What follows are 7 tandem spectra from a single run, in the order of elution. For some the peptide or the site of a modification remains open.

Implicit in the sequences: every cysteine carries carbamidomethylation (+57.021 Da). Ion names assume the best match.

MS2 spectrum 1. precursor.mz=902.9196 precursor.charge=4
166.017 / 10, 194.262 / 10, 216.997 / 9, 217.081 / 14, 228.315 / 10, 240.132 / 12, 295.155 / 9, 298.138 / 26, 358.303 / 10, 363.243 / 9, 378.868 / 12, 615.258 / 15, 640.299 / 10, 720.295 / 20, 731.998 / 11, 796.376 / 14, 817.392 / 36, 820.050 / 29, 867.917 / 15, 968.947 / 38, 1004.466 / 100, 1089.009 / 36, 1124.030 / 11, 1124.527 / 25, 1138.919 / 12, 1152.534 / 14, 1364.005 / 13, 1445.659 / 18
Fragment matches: {"720.295": "y7", "817.392": "b18++", "867.917": "b19++ +T", "968.947": "b21++ +SD", "1004.466": "b22++ +A", "1124.030": "b25++ +PAA", "1152.534": "b26++ +G", "217.081": "y2-H2O", "240.132": "int(APA)", "298.138": "int(EAP)", "615.258": "int(PAESTE)", "1124.527": "b25++ isotope"}
Top candidate: RSGSAGTTATSTEAGRAATSDAPAAGTAAAAEAPAESTES
Probability: 60%

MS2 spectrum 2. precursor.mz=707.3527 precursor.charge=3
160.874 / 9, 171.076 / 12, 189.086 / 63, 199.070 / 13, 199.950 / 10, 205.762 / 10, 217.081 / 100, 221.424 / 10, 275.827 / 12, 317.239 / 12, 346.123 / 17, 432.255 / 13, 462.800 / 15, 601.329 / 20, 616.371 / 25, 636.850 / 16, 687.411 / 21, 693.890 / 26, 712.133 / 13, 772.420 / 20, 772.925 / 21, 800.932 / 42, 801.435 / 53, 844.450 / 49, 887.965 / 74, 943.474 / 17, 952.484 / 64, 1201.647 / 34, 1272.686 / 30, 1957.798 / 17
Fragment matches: {"432.255": "y3 +REK", "616.371": "y5 +AL", "687.411": "y6 +A", "1201.647": "y11", "601.329": "y11++", "1272.686": "y12 +A", "636.850": "y12++", "772.420": "y15++ +GTL", "800.932": "y16++ +G", "844.450": "y17++ +S", "887.965": "y18++ +S", "952.484": "y19++ +E", "217.081": "b2 +SE", "346.123": "b3 +E", "943.474": "y19-H2O++", "199.070": "b2-H2O", "189.086": "a2", "772.925": "y15++ isotope", "801.435": "y16++ isotope"}
Top candidate: SEESSGGTLASDAQLAALREK
Probability: 99%
Modified residues: none; Explained intensity: 83%

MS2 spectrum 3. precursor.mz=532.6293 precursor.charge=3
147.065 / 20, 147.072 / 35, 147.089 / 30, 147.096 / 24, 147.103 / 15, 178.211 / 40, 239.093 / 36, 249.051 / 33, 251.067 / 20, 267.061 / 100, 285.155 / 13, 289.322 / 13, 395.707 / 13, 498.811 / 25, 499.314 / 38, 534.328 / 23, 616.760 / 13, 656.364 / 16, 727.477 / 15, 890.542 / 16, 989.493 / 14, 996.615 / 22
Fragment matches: {"727.477": "y6", "996.615": "y9 +PAT", "498.811": "y9++", "534.328": "y10++ +A", "656.364": "y12++ +DE", "285.155": "b3 +NGL"}
Top candidate: NGLDEAPATTLKLPR
Probability: 90%
Modified residues: none; Explained intensity: 20%

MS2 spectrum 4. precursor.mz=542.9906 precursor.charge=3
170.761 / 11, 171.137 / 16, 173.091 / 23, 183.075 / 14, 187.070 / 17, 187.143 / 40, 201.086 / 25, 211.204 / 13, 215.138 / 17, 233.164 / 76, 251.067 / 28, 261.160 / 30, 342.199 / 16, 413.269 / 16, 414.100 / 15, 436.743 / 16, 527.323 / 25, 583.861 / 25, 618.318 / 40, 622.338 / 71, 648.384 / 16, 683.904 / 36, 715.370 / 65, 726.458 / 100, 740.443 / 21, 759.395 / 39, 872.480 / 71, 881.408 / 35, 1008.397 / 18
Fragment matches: {"726.458": "y6", "413.269": "y7++ +V", "527.323": "y9++ +LD", "583.861": "y10++ +L", "648.384": "y11++ +E", "683.904": "y12++ +A", "740.443": "y13++ +L", "261.160": "b2 +FL", "233.164": "a2", "342.199": "int(LLD)"}
Top candidate: FLAELLDVPTPKRK
Probability: 99%
Modified residues: none; Explained intensity: 39%

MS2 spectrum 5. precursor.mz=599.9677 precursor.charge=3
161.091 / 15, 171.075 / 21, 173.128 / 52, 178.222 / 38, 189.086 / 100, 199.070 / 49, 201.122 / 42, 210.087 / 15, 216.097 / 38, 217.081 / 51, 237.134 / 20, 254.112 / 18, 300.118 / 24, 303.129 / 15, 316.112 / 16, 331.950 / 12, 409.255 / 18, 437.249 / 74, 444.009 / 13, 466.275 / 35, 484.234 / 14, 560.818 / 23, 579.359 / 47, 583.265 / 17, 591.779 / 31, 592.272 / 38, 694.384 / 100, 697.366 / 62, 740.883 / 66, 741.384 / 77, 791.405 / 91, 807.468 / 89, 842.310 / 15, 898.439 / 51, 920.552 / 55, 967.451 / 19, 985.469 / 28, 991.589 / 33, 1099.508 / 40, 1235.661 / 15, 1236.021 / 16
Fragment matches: {"466.275": "y3 +YRK", "579.359": "y4 +I", "694.384": "y5 +D", "807.468": "y6 +L", "920.552": "y7 +L", "991.589": "y8 +A", "560.818": "y9++ +E", "1235.661": "y10 +D", "697.366": "y12++ +GT", "740.883": "y13++ +S", "791.405": "y14++ +T", "217.081": "b2 +DT", "199.070": "b2-H2O", "300.118": "b3-H2O", "189.086": "a2", "316.112": "int(DEA)", "741.384": "y13++ isotope"}
Top candidate: DTTSGTDEALLDIYRK
Probability: 99%
Modified residues: none; Explained intensity: 58%

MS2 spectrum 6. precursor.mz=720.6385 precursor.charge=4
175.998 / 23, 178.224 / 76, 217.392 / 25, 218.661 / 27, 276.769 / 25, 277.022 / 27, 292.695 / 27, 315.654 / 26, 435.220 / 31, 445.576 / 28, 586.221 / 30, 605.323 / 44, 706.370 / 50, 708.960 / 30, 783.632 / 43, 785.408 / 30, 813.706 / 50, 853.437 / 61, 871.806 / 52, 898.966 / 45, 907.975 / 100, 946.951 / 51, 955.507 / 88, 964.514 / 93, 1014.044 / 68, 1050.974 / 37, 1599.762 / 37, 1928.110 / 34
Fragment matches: {"435.220": "y5", "605.323": "y7 +GL", "706.370": "y8 +T", "853.437": "y9 +F", "871.806": "y25+++", "907.975": "b16++", "964.514": "b17++ +I", "1014.044": "b18++ +V", "898.966": "b16-H2O++", "955.507": "b17-H2O++"}
Top candidate: EHNLRGVDLDLPRDALIVFTGLSGSGK
Probability: 90%
Modified residues: none; Explained intensity: 50%

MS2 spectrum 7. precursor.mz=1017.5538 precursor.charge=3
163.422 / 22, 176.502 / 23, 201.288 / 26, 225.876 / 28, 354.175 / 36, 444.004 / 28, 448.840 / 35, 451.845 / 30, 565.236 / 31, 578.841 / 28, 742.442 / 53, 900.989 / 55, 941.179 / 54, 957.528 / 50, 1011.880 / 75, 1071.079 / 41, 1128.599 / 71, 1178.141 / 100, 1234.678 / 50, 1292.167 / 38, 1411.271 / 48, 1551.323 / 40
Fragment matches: {"742.442": "y13++", "900.989": "y16++ +AMD", "957.528": "y17++ +L", "1071.079": "y19++ +QV", "1128.599": "y20++ +D", "1178.141": "y21++ +V", "1234.678": "y22++ +I", "1411.271": "y25++ +PQQ", "941.179": "y25+++", "1011.880": "precursor-NH3+++", "354.175": "int(PQQ)"}
Top candidate: QTPQQIVDQVLAMDEGLRFQVLAPVVR
Probability: 90%
Modified residues: none; Explained intensity: 66%

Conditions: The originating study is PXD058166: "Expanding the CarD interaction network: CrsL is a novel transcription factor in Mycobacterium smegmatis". The sample under study is from Mycolicibacterium smegmatis. Recorded for this sample: material: cells; genotype: wild type (untagged); time: exponential phase (6 h); medium: Middlebrook 7H9 with 0.2% glycerol and 0.05% Tween 80; extract: anti-FLAG immunoprecipitation eluate. The peptides result from digestion with trypsin. Note that the data were acquired on Orbitrap Fusion Lumos with HCD fragmentation.